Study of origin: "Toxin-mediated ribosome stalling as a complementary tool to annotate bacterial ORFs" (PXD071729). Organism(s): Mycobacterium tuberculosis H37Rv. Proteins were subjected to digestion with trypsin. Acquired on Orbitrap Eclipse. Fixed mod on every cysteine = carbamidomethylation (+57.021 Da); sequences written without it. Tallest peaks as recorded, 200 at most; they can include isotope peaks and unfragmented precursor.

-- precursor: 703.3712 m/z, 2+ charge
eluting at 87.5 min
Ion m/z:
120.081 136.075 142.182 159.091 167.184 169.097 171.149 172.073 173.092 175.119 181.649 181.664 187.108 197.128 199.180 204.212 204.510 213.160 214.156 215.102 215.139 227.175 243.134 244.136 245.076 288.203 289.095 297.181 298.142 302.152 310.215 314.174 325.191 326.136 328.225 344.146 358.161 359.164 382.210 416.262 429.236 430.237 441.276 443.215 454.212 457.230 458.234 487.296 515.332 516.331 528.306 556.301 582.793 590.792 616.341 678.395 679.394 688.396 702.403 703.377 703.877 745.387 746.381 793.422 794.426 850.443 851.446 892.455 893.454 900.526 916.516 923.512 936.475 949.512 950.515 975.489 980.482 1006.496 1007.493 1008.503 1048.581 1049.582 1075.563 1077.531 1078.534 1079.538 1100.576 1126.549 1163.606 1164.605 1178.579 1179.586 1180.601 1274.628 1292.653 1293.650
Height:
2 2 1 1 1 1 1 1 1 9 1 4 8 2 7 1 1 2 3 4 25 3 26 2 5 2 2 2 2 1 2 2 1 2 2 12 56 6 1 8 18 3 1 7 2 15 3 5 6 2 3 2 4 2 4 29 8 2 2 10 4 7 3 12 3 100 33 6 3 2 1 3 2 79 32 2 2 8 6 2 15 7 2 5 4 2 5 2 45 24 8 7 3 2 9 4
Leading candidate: IEDVVGDYVQLR
Probability: 0.99
Mass error: +2.1 ppm | Intensity explained: 79% | Backbone bonds with an ion: 11 of 11 | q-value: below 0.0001 | Protein: DNA primase (dnaG, P9WNW1) | Protein's organism: Mycobacterium tuberculosis | Measured neutral mass: 1404.728 Da
Marked peaks:
850.443 → y7
949.512 → y8
358.161 → b3
1163.606 → y10
851.446 → y7 isotope
950.515 → y8 isotope
678.395 → y5
243.134 → b2
215.139 → a2
1164.605 → y10 isotope
429.236 → a4
457.230 → b4
1048.581 → y9
793.422 → y6
344.146 → int EDV
175.119 → y1
1292.653 → y11
416.262 → y3
679.394 → y5 isotope
187.108 → int DV-CO
1049.582 → y9 isotope
443.215 → int EDVV
359.164 → b3 isotope
515.332 → y4
245.076 → int ED
215.102 → int DV
1293.650 → y11 isotope
794.426 → y6 isotope
430.237 → a4 isotope
458.234 → b4 isotope
528.306 → a5
288.203 → y2
314.174 → int DVV
326.136 → int EDV-H2O
136.075 → imm(Y)
244.136 → b2 isotope
556.301 → b5
516.331 → y4 isotope